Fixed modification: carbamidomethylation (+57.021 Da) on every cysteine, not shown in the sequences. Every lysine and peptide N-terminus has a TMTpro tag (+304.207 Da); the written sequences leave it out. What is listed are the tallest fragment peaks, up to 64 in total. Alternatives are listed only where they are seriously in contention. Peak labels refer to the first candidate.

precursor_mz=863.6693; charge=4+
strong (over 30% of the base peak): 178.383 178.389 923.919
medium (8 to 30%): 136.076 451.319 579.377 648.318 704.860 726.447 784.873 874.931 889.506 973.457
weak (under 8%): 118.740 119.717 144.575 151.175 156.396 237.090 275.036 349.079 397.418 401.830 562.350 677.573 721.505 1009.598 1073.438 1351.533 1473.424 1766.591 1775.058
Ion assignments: 451.32 -> y1 +K, 579.38 -> y2 +Q, 726.45 -> y3 +F, 889.51 -> y4 +Y, 648.32 -> b8++, 704.86 -> b9++ +I, 784.87 -> b10++ +C, 923.92 -> b12++ +YD, 973.46 -> b13++ +V, 562.35 -> y2-NH3, 874.93 -> b12-H3PO4++, 136.08 -> Y immonium
Possible sequences:
- DRLS[Phospho]NPLDICYDVLCENTYFQK (90%)
Theoretical neutral mass: 3450.6486 Da | Matched intensity: 43% | From protein: WD repeat-containing protein 11 (Wdr11, Q8K1X1) | Organism: Mus musculus | Observed mass: 3450.648 Da | Order not shown by the fragments: D1-D8, Y11-D12, L14-T18

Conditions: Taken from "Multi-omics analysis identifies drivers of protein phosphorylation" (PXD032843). Derived from Mus musculus. Recorded for this sample: strain: Collaborative Cross strains (mixed in multiplex); material: kidney; treatment: fasted 6 hours; extract: Fe-NTA phosphopeptide enrichment; multiplexed samples: male and female mice of 58 Collaborative Cross strains plus pooled reference. The digesting enzyme was trypsin. The data were collected using HCD fragmentation.